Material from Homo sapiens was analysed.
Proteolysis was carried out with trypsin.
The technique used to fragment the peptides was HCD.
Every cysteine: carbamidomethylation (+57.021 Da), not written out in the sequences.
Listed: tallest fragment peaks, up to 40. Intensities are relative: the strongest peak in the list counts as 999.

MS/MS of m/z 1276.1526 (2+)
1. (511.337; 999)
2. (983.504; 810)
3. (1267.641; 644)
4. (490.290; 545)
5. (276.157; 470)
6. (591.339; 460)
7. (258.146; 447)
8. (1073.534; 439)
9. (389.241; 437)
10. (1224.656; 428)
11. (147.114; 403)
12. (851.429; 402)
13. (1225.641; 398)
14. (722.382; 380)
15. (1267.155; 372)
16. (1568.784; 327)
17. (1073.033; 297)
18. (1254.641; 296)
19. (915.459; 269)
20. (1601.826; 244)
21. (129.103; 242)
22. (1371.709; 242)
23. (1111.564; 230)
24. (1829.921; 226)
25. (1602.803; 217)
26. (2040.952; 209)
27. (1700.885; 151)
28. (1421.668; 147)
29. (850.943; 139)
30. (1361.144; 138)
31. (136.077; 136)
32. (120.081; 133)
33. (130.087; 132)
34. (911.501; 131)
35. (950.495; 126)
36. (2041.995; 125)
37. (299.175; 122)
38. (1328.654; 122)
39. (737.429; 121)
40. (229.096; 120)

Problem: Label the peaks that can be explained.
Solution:
y1 +K	147.114
y2 +E	276.157
y3 +L	389.241
y4 +T	490.290
y5 +T	591.339
y6 +M	722.382
y7 +E	851.429
y8 +V	950.495
y13	1568.784
y17	2040.952
b5	511.337
b7 +PE	737.429
b9 +MD	983.504
b10 +Q	1111.564
b11 +I	1224.656
b12 +F	1371.709
b14 +TE	1601.826
b15 +V	1700.885
b15(2+)	850.943
b16 +E	1829.921
b16(2+)	915.459
y1-18	129.103
y1-17	130.087
y2-18	258.146
b19-18(2+)	1073.033
b19-17(2+)	1073.534
precursor-18(2+)	1267.155
precursor-17(2+)	1267.641
F immonium	120.081

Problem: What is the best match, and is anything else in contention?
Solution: GARLIPEMDQIFTEVEMTTLEK (prob. 99%)

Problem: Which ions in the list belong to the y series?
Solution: y1, y2, y3, y4, y5, y6, y7, y8, y13 and y17.

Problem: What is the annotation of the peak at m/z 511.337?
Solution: Peak m/z 511.337 -> b5: the first 5 residues (GARLI), charge 1+.

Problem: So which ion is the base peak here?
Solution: Peak at m/z 511.337, assigned b5: the first 5 residues (GARLI), charge 1+.

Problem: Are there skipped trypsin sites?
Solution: Missed cleavages: 1; C-terminal to R3.